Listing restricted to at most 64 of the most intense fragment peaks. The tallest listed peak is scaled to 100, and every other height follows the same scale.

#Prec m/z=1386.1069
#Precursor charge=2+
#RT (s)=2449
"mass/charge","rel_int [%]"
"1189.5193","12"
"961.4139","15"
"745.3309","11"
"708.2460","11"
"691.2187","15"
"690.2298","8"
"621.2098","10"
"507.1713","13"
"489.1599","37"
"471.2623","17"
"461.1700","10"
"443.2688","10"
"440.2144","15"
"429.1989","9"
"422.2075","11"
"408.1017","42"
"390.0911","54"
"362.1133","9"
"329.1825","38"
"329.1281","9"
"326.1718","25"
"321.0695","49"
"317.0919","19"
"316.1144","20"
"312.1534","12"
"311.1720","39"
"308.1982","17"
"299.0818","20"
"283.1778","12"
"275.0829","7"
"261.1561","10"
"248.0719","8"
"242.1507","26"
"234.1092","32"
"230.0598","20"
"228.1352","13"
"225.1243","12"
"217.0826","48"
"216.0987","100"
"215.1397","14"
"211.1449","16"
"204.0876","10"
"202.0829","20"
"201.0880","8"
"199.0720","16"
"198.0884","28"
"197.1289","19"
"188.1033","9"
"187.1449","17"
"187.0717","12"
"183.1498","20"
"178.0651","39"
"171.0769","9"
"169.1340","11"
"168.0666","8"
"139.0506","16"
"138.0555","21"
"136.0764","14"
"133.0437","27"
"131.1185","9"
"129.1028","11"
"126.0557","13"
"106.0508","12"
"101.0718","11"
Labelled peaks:
ion	m/z
y1	106.0508
y2	234.1092
b2	321.0695
b3	408.1017
b4	507.1713
b5	621.2098
b6	708.2460
y2-H2O	216.0987
y2-NH3	217.0826
y3-H2O	329.1825
b3-H2O	390.0911
b4-H2O	489.1599
b6-H2O	690.2298
b6-NH3	691.2187
a1	133.0437
internal-PL-CO	183.1498
internal-DA	187.0717
internal-TL-CO	187.1449
internal-TL-H2O	197.1289
internal-AE	201.0880
internal-NS	202.0829
internal-PL	211.1449
internal-TL	215.1397
internal-IN	228.1352
internal-C(cam)S-H2O	230.0598
internal-LQ	242.1507
internal-C(cam)S	248.0719
internal-C(cam)N	275.0829
internal-PPL	308.1982
internal-DAE	316.1144
internal-C(cam)NS	362.1133
internal-EIDA	429.1989
internal-PPLY	471.2623
internal-PPLYC(cam)N	745.3309
immonium Q	101.0718
immonium Y	136.0764
Call: C(cam)C(cam)SVNSPPLYC(cam)NSEIDAEINTLQS
Reliability: probable
Runners-up: none in contention
PTMs: carbamidomethylation on C1, carbamidomethylation on C2 and carbamidomethylation on C11 | Formula: C113H179N31O44S3 | Error: +3.9 ppm | Share of listed intensity explained: 65% | Source protein: Vitamin D-binding protein (GC, Q3MHN5) | Position in protein: 451-474 | Neutral mass: 2770.199 Da

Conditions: The sample derives from Homo sapiens. Digestion enzyme: trypsin. Peptides were fragmented with HCD and the spectra were recorded on Q Exactive.